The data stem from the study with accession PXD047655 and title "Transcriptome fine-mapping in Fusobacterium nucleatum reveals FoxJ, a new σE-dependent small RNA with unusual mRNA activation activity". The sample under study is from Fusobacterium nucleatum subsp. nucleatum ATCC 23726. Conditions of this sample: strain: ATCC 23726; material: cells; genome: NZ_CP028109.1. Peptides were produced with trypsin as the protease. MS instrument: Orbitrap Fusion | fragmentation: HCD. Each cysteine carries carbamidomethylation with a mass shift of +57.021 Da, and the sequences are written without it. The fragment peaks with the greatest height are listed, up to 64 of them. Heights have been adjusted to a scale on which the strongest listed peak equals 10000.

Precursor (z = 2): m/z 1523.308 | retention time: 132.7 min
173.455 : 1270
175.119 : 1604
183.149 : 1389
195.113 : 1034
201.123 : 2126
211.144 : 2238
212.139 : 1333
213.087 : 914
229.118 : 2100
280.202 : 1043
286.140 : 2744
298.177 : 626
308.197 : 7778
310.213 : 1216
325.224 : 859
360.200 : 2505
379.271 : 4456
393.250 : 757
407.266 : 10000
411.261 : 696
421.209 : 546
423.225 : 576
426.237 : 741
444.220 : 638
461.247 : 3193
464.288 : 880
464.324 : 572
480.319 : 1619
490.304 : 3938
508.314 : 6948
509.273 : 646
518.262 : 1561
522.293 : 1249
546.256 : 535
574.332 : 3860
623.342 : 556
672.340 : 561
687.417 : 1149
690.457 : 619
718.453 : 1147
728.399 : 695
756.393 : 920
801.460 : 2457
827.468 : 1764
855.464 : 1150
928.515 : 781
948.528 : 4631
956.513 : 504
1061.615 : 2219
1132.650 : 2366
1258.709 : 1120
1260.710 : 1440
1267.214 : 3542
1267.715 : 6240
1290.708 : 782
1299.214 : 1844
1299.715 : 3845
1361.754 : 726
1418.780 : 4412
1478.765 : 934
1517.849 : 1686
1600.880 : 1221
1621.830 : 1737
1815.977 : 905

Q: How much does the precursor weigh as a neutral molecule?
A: 3044.601 Da, from (m/z − 1.00728) × 2.

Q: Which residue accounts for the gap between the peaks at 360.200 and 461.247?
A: The spacing of 101.047 matches threonine (T), whose residue mass is 101.048.

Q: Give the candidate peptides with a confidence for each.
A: DLGYPPLVTPLSQM(ox)VGTQAIFNILTGQR
Confidence: 0.99

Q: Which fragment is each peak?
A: 175.119 y1, 201.123 a2, 229.118 b2, 286.140 b3, 298.177 internal VTP, 308.197 internal PPL, 310.213 internal PLV, 360.200 y3, 407.266 internal PPLV, 411.261 internal PLVT, 426.237 internal PLSQ, 444.220 y4-NH3, 461.247 y4, 508.314 internal PPLVT, 518.262 a5, 546.256 b5, 574.332 y5, 672.340 internal PLSQM(ox)V, 687.417 y6, 728.399 a7, 756.393 b7, 801.460 y7, 827.468 a8, 855.464 b8, 928.515 a9, 948.528 y8, 956.513 b9, 1061.615 y9, 1132.650 y10, 1260.710 y11, 1267.214 y24-CH4SO++, 1267.715 y24-CH4SO++ 13C, 1290.708 y24-NH3++, 1299.214 y24++, 1299.715 y24++ 13C, 1361.754 y12, 1418.780 y13, 1517.849 y14, 1600.880 y15-CH4SO, 1815.977 y17-CH4SO

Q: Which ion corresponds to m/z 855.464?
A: The ion b8 gives the peak at m/z 855.464; it corresponds to the first 8 residues (DLGYPPLV), charge 1+.

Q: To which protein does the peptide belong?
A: HMGL-like protein (oadA, D5RB19), residues 333 to 360.

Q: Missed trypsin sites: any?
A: Zero.